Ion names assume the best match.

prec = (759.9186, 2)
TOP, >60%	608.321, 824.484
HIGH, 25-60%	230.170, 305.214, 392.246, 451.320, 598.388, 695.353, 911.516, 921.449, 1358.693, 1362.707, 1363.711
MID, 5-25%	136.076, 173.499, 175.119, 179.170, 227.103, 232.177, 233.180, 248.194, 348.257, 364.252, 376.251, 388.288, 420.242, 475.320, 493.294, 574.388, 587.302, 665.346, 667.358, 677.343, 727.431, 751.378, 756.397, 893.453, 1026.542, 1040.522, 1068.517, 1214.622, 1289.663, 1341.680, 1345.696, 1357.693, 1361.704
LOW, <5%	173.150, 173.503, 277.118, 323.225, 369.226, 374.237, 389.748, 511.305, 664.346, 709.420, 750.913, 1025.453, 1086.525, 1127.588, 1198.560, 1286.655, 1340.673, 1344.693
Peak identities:
y1 +K(+304.21) 451.32
y2 +F 598.39
y3 +E 727.43
y4 +P 824.48
y5 +S 911.52
y6 +D 1026.54
y7 +T 1127.59
b1 +(+304.21)-S 392.25
b2 +T 493.29
b3 +D 608.32
b4 +S 695.35
b6 +PE 921.45
b7 +F 1068.52
y3-H2O 709.42
b4-H2O 677.34
a1 364.25
a4 667.36
a6 893.45
a7 1040.52
precursor-H2O++ 750.91
internal-PE 227.10
internal-EF 277.12
whole tag 305.21
Candidates:
1. (+304.21)-STDSPEFK(+304.21) (0.99)
Precursor mass error: +0.2 ppm
Share of listed intensity explained: 55%
Bond coverage: 7 of 7
Protein: Coiled-coil and C2 domain-containing protein 1A (Cc2d1a, Q66HA5)
Position in protein: 695-702
Protein's organism: Rattus norvegicus
Order not shown by the fragments: none

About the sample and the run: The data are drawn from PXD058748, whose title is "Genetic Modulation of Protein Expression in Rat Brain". Taxon: Rattus norvegicus. Sample details: material: whole brain. Digest: trypsin. The peptide ions were fragmented by HCD; the mass spectrometer was Orbitrap Fusion.